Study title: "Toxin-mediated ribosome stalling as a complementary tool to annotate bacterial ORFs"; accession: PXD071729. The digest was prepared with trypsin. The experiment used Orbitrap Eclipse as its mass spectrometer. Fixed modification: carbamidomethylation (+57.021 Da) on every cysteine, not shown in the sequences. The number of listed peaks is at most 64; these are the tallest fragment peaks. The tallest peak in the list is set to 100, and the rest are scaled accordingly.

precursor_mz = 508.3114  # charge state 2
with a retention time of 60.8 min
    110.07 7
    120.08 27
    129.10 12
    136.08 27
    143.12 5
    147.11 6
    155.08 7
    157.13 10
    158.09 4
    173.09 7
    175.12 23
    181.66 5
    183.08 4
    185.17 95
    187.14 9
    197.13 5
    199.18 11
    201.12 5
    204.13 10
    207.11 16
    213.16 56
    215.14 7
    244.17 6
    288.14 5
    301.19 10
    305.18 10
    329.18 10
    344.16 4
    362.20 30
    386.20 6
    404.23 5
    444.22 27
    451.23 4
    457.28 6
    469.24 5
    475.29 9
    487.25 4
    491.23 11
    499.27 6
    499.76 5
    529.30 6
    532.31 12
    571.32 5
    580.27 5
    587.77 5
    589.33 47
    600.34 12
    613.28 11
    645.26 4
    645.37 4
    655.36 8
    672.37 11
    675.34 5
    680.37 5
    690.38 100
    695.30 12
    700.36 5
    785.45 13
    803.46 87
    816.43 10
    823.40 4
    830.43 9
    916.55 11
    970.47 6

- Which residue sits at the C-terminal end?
  Lysine, symbol K.

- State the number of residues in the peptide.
  11 residues.

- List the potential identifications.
  VLITGGIGTGK
How sure: 99%
Alternatives: n/a

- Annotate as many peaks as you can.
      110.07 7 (none)
    120.08 27 (none)
    129.10 12 (y1-H2O)
    136.08 27 (none)
    143.12 5 (none)
    147.11 6 (y1)
    155.08 7 (none)
    157.13 10 (none)
    158.09 4 (none)
    173.09 7 (none)
    175.12 23 (none)
    181.66 5 (none)
    183.08 4 (none)
    185.17 95 (a2)
    187.14 9 (internal IT-CO)
    197.13 5 (internal IT-H2O)
    199.18 11 (none)
    201.12 5 (none)
    204.13 10 (y2)
    207.11 16 (none)
    213.16 56 (b2)
    215.14 7 (internal IT)
    244.17 6 (none)
    288.14 5 (none)
    301.19 10 (none)
    305.18 10 (y3)
    329.18 10 (internal ITGG)
    344.16 4 (none)
    362.20 30 (y4)
    386.20 6 (none)
    404.23 5 (none)
    444.22 27 (none)
    451.23 4 (none)
    457.28 6 (y5-H2O)
    469.24 5 (none)
    475.29 9 (y5)
    487.25 4 (none)
    491.23 11 (none)
    499.27 6 (none)
    499.76 5 (none)
    529.30 6 (none)
    532.31 12 (y6)
    571.32 5 (y7-H2O)
    580.27 5 (none)
    587.77 5 (none)
    589.33 47 (y7)
    600.34 12 (none)
    613.28 11 (none)
    645.26 4 (none)
    645.37 4 (none)
    655.36 8 (none)
    672.37 11 (y8-H2O)
    675.34 5 (none)
    680.37 5 (none)
    690.38 100 (y8)
    695.30 12 (none)
    700.36 5 (none)
    785.45 13 (y9-H2O)
    803.46 87 (y9)
    816.43 10 (none)
    823.40 4 (none)
    830.43 9 (none)
    916.55 11 (y10)
    970.47 6 (none)

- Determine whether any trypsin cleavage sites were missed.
  It has none.